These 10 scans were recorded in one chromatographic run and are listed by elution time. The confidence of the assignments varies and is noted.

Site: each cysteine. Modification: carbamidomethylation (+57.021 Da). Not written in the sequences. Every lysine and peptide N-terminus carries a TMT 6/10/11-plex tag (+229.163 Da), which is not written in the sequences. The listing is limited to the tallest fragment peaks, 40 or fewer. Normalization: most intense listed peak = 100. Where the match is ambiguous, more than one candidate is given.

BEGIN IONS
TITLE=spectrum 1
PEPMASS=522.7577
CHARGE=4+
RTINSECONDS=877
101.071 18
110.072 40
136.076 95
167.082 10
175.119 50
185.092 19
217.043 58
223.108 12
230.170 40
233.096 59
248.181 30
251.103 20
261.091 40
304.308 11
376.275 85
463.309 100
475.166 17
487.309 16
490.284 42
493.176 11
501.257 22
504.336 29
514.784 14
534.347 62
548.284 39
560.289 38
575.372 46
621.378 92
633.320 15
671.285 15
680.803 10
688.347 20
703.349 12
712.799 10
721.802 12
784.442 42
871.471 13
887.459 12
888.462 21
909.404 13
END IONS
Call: NTDQASM(+15.99)PDNTAAQK and a sodium ion in place of a proton (+21.982 Da), position not fixed by the fragments 0.40
Neutral mass: 2087.002 Da
Peaks accounted for: 376.28 = y1 +K | 504.34 = y2 +Q | 575.37 = y3 +A | 548.28 = y8(2+) | 560.29 = b3 +NTD | 688.35 = b4 +Q | 487.31 = y2-NH3 | 101.07 = imm(Q) | 230.17 = intact tag

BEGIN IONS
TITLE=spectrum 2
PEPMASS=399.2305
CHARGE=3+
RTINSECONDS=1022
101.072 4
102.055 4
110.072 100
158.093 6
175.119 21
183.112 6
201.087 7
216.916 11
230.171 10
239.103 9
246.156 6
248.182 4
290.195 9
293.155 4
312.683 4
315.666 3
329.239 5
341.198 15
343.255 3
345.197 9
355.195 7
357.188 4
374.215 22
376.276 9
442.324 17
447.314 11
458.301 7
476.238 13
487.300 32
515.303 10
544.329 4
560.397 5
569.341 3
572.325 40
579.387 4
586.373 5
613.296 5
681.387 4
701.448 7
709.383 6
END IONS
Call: DLGGHLQAR 0.99
Modified residues: only the fixed ones
Intensity explained: 63%
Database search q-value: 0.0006
Protein: Small COPII coat GTPase SAR1B (Sar1b, Q5HZY2)
Residues: 75-83
Neutral mass: 1194.670 Da
Order not shown by the fragments: L2-G3
Peaks accounted for: 175.12 = y1 +R | 246.16 = y2 +A | 374.22 = y3 +Q | 487.30 = y4 +L | 312.68 = y5(2+) +H | 345.20 = b1 +D | 515.30 = b3 +LG | 572.33 = b4 +G | 709.38 = b5 +H | 355.20 = b5(2+) | 158.09 = y1-NH3 | 357.19 = y3-NH3 | 544.33 = a4 | 681.39 = a5 | 101.07 = imm(Q) | 110.07 = imm(H) | 230.17 = intact tag

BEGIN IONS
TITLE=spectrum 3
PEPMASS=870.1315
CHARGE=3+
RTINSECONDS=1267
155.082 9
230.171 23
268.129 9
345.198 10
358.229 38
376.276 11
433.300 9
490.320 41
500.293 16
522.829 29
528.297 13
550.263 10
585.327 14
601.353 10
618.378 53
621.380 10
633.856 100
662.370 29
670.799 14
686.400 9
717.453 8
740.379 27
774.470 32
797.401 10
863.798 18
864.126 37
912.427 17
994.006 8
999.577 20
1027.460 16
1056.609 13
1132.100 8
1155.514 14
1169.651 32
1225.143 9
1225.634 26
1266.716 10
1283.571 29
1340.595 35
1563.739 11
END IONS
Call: DAATVKPTENNEEESASK selected as M+1 0.70
Neutral mass: 2607.373 Da (M+1 peak)
Peaks accounted for: 376.28 = y1 +K | 621.38 = y4 +SAS | 1563.74 = y12 | 1132.10 = y17(2+) | 345.20 = b1 +D | 522.83 = b6(2+) | 686.40 = b9(2+) +PTE | 994.01 = b14(2+) | 863.80 = parent-H2O(3+) | 864.13 = parent-NH3(3+) | 230.17 = intact tag

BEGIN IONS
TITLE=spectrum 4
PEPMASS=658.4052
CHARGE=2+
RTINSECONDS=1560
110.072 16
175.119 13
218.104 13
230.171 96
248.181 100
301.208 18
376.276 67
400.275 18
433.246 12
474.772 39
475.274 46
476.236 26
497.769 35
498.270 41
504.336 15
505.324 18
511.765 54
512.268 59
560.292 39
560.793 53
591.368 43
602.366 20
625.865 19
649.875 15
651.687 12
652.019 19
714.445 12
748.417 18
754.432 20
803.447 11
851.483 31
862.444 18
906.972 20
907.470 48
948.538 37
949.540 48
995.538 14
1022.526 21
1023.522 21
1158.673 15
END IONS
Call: AVLSNPEK 0.85
Modified residues: only the fixed ones
Intensity explained: 21%
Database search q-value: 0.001
Neutral mass: 1314.796 Da
Order not shown by the fragments: S4-N5
Peaks accounted for: 376.28 = y1 +K | 505.32 = y2 +E | 602.37 = y3 +P | 803.45 = y5 +SN | 301.21 = b1 +A | 400.28 = b2 +V | 714.45 = b5 +LSN | 230.17 = intact tag

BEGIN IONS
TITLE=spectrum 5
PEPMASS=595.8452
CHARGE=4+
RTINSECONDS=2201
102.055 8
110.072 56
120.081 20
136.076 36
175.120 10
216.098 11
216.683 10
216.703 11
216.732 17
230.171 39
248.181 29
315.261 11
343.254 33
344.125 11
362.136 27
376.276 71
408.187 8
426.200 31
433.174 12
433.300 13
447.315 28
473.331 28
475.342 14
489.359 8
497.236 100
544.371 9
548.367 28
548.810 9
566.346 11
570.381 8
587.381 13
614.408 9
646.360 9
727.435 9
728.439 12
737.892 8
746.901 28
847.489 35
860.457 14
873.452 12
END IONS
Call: HRPQ(+0.98)VAVICGSGLGGLTAK 0.75
Neutral mass: 2379.352 Da
Peaks accounted for: 376.28 = y1 +K | 447.32 = y2 +A | 548.37 = y3 +T | 566.35 = b8(2+) | 646.36 = b9(2+) +C | 746.90 = b12(2+) +GSG | 860.46 = b15(2+) +LGG | 737.89 = b12-H2O(2+) | 110.07 = imm(H) | 230.17 = intact tag

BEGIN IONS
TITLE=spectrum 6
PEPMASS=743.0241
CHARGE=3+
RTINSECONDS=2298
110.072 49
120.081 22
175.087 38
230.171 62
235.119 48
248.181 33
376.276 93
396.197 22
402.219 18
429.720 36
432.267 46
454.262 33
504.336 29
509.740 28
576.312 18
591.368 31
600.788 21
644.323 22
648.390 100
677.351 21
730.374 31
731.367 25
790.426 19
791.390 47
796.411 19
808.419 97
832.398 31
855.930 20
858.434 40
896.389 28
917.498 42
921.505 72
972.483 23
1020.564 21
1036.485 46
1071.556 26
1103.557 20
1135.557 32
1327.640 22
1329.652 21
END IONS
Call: SHFEQW(+15.99)GTLTDCVVM(+15.99)R 0.35
Neutral mass: 2226.050 Da
Peaks accounted for: 454.26 = b2 +SH | 730.37 = b4 +FE | 858.43 = b5 +Q | 429.72 = b5(2+) | 832.40 = y7-CH4SO | 1103.56 = y10-CH4SO | 600.79 = b8-H2O(2+) | 110.07 = imm(H) | 120.08 = imm(F) | 230.17 = intact tag

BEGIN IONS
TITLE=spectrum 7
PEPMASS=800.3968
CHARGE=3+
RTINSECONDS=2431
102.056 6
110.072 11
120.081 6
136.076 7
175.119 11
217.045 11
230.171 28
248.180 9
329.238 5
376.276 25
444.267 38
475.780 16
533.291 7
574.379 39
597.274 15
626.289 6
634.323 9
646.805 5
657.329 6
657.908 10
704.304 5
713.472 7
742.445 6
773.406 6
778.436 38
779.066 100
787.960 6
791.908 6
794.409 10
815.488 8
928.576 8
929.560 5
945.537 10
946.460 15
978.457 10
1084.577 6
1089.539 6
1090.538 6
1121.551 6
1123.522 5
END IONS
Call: VDPSLM(+15.99)EDSDDGPSLPTK, carrying a sodium ion in place of a proton (+21.982 Da) at an undetermined site 0.35
Neutral mass: 2398.169 Da
Peaks accounted for: 376.28 = y1 +K | 574.38 = y3 +PT | 928.58 = y7 | 533.29 = y8(2+) +D(+21.98) | 634.32 = y10(2+) +SD | 978.46 = y16(2+) | 329.24 = b1 +V | 444.27 = b2 +D | 946.46 = y16-CH4SO(2+) | 779.07 = parent-CH4SO(3+) | 102.06 = imm(E) | 230.17 = intact tag

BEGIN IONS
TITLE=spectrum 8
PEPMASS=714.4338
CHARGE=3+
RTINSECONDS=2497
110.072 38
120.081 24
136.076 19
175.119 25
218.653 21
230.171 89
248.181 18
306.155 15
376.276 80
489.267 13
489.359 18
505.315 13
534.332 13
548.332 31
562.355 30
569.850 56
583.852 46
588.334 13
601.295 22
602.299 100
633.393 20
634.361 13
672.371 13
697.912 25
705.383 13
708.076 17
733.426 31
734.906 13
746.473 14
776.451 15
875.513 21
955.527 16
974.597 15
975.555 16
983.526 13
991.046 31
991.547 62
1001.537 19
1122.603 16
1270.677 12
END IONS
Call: KLEEHAVEALWK selected as M+1 0.99
Modified residues: only the fixed ones
Intensity explained: 41%
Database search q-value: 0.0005
Protein: Tuberin (Tsc2, P49816)
Residues: 72-83
Neutral mass: 2140.280 Da (M+1 peak)
Order not shown by the fragments: K1-H5
Peaks accounted for: 376.28 = y1 +K | 562.36 = y2 +W | 746.47 = y4 +AL | 875.51 = y5 +E | 974.60 = y6 +V | 548.33 = b5(2+) | 583.85 = b6(2+) +A | 633.39 = b7(2+) +V | 697.91 = b8(2+) +E | 733.43 = b9(2+) +A | 110.07 = imm(H) | 230.17 = intact tag

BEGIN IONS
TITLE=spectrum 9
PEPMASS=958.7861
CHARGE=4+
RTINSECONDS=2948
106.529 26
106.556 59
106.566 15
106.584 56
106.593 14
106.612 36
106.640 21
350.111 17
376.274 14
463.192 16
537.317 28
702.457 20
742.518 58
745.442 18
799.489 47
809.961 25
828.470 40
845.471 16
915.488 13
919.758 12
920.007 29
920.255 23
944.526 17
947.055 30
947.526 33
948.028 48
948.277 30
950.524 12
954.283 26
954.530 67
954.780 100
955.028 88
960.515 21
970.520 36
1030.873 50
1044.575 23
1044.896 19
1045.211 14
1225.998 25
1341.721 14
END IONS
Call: KDGSASGTTLLEALDCILPPTRPTDKPLR, carrying a sodium ion in place of a proton (+21.982 Da) at an undetermined site 0.40
Neutral mass: 3831.115 Da
Peaks accounted for: 742.52 = y4 | 947.06 = y14(2+) | 702.46 = b2 +KD | 745.44 = b11(2+) | 809.96 = b12(2+) +E | 845.47 = b13(2+) +A | 970.52 = b15(2+) +LD(+21.98) | 1030.87 = b25(3+) | 1044.58 = b7-NH3 | 954.28 = parent-H2O(4+) | 954.53 = parent-NH3(4+) | 954.78 = parent-NH3(4+)+i | 955.03 = parent-NH3(4+)+2i

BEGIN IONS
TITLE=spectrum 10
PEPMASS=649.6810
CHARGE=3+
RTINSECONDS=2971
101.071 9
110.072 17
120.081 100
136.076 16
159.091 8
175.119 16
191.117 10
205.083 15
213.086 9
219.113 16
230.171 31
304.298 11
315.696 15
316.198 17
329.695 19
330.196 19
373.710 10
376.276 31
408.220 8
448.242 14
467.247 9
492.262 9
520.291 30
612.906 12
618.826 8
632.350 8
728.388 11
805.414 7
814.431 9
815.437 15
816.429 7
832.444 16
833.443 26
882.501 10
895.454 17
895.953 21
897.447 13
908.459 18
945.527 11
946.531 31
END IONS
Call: none found
Neutral mass: 1946.021 Da

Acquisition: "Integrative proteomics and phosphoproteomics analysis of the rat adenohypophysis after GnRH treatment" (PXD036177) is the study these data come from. Sample from Rattus norvegicus. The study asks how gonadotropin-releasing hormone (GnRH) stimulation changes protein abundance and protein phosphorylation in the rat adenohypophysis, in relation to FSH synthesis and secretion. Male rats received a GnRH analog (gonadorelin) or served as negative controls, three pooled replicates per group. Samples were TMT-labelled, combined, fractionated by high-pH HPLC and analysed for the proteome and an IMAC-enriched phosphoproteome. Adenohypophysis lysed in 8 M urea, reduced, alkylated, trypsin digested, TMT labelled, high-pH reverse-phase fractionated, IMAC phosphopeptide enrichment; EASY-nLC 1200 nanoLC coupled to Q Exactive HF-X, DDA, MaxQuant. Conditions of this sample: material: adenohypophysis; multiplexed conditions: negative control and GnRH (gonadorelin) treated. The proteins underwent trypsin digestion. Frag. method: HCD.